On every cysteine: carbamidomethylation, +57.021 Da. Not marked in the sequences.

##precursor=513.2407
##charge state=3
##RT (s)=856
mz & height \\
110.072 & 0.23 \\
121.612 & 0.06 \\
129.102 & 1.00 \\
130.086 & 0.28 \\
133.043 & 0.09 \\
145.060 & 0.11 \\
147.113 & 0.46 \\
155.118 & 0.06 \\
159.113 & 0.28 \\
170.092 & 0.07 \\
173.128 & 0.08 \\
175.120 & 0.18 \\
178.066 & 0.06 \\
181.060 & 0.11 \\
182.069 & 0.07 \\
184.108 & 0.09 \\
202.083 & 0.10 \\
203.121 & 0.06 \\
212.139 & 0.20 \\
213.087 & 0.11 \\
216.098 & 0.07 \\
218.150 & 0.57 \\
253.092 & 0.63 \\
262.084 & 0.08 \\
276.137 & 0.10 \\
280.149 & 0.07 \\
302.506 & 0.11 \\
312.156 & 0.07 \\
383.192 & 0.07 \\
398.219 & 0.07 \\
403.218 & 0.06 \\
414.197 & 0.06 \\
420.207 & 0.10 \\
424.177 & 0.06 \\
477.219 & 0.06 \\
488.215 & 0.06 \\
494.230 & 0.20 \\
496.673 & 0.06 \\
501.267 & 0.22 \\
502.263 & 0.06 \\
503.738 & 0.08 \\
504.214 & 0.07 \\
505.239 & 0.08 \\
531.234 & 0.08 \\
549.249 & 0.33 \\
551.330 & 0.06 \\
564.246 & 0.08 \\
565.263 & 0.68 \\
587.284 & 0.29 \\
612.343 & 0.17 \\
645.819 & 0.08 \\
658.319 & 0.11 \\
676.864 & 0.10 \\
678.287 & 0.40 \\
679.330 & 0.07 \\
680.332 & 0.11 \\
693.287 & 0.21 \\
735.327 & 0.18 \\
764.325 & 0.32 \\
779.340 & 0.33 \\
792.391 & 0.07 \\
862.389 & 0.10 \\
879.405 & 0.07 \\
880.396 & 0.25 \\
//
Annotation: 147.113 [y1]; 218.150 [y2]; 420.207 [y4]; 549.249 [y5]; 678.287 [y6]; 779.340 [y7]; 880.396 [y8]; 276.137 [b2]; 488.215 [b4]; 587.284 [b5]; 658.319 [b6]; 129.102 [y1-H2O]; 130.086 [y1-NH3]; 531.234 [y5-H2O]; 212.139 [b2-CH4SO]; 312.156 [int PDV]; 383.192 [int PDVA]
Potential peptides:
1. M(ox)KPDVATTEESDAK 99%
Formula: C62H104N16O27S
Calculated monoisotopic mass: 1536.6978 Da
Precursor mass error: +1.6 ppm
Bond coverage: 10 of 13
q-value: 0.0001
Taxon: Nasonia vitripennis
Precursor neutral mass: 1536.700 Da
Stretches of unproven order: M1-K2, P3-D4, S11-D12

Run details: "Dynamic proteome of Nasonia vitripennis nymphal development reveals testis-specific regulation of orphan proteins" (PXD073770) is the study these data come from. The sample was sourced from Nasonia vitripennis. Protein digestion was performed with trypsin. The data come from Q Exactive HF.